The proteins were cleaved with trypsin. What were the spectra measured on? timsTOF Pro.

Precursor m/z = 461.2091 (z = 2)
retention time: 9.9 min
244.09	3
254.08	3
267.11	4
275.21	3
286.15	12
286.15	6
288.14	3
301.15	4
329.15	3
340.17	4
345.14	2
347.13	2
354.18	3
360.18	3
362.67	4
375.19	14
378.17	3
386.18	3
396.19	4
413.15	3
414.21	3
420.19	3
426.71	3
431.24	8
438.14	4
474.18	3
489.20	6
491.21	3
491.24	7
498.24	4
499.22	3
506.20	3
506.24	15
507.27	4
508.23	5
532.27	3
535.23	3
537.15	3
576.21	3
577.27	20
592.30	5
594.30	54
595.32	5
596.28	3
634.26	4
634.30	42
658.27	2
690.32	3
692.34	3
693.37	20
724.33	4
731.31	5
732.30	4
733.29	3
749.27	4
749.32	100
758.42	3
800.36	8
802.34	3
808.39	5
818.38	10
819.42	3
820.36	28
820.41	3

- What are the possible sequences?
  * TADGAMAER - 0.99

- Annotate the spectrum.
  internal ADG 244.09, y2-H2O 286.15, b4 345.14, y3 375.19, y4-NH3 489.20, y4 506.24, y5 577.27, y6 634.30, y7-H2O 731.31, y7-NH3 732.30, y7 749.32, y8-H2O 802.34, y8 820.36